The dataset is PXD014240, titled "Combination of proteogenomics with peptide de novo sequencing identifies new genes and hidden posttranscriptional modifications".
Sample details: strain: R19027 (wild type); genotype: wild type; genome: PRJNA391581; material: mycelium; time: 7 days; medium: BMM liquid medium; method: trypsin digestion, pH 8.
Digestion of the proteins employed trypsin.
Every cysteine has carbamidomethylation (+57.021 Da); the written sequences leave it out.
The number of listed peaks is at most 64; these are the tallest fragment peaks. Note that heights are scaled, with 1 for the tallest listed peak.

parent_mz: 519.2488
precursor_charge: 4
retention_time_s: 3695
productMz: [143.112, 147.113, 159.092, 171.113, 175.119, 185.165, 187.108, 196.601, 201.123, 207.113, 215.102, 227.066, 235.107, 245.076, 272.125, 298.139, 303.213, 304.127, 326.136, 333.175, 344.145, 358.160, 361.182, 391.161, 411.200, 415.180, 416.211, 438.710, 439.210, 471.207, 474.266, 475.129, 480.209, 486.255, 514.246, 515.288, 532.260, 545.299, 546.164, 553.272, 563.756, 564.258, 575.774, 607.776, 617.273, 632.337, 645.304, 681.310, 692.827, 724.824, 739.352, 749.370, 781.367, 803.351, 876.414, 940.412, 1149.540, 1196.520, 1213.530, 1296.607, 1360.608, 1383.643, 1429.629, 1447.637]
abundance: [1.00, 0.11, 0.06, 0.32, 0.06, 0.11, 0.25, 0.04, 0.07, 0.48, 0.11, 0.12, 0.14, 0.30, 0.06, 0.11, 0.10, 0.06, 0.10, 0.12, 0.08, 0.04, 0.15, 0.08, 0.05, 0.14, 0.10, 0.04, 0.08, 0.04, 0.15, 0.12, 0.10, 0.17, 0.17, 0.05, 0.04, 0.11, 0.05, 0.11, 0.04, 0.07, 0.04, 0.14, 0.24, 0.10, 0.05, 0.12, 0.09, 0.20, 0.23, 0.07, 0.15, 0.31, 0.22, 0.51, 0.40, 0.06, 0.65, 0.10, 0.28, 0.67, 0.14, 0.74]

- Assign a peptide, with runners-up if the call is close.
  GLEDVISFSSVHWHM[+15.9949]GEK - very strong, 99%

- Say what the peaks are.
  y1 at 147.113 | W immonium at 159.092 | b2 at 171.113 | int. EDV-H2O at 326.136 | y3 at 333.175 | int. EDV at 344.145 | int. LED at 358.160 | int. SSVH at 411.200 | b4 at 415.180 | y4-CH4SO at 416.211 | y4 at 480.209 | a5 at 486.255 | b5 at 514.246 | b14+++ at 532.260 | y5-CH4SO at 553.272 | y9++ at 563.756 | y5 at 617.273 | y6-CH4SO at 739.352 | y6 at 803.351 | y7-CH4SO at 876.414 | y7 at 940.412 | y10-CH4SO at 1149.540 | y10-NH3 at 1196.520 | y10 at 1213.530 | y11-CH4SO at 1296.607 | y11 at 1360.608 | y12-CH4SO at 1383.643 | y12-H2O at 1429.629 | y12 at 1447.637

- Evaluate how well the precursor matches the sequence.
  The theoretical m/z is 519.2479, which gives an error of +1.7 ppm.

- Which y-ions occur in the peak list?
  y1, y3, y4, y5, y6, y7, y9, y10, y11 and y12.